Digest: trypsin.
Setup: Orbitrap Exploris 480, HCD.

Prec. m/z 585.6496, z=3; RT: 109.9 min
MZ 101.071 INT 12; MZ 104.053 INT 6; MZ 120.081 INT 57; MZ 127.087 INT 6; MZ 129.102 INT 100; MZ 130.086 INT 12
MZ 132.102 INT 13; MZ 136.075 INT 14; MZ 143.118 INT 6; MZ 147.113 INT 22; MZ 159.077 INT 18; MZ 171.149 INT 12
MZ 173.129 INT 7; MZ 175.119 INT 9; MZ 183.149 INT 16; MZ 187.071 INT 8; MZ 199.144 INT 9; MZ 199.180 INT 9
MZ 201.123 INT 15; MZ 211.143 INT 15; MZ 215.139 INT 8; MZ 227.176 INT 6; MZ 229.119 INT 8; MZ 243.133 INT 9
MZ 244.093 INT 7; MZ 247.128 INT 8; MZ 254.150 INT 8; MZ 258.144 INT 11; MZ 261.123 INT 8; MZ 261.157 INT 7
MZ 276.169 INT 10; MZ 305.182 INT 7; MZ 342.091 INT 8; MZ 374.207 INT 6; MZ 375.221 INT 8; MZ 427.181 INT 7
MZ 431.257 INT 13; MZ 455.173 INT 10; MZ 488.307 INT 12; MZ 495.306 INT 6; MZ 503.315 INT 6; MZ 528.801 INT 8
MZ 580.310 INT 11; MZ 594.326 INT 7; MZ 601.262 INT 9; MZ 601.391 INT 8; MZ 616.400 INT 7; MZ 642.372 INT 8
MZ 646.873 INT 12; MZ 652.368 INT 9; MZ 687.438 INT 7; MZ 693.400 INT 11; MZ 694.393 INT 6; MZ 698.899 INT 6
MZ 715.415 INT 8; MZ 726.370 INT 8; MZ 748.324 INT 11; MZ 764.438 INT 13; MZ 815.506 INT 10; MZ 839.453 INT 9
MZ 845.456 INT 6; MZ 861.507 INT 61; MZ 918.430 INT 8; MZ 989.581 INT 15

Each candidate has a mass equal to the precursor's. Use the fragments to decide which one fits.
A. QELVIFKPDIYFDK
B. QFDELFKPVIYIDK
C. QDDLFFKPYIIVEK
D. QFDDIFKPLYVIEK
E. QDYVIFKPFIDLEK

C fits best.

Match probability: 0.99
Assigned peaks: 101.071 (a1), 120.081 (F immonium), 129.102 (y1-H2O), 130.086 (y1-NH3), 136.075 (Y immonium), 147.113 (y1), 244.093 (b2), 258.144 (y2-H2O), 342.091 (b3-NH3), 374.207 (PYI internal), 375.221 (y3), 431.257 (y7 2+), 455.173 (b4-NH3), 488.307 (y4), 495.306 (y8 2+), 601.262 (b5-H2O), 601.391 (y5), 642.372 (y10 2+), 748.324 (b6-H2O), 861.507 (y7)
Probable co-eluting peptide: LEGVPVGISSGAALTAAIK/3 at m/z 585.34, with 243.133 (b2), 503.315 (y5), 616.400 (y6), 652.368 (b7), 687.438 (y7)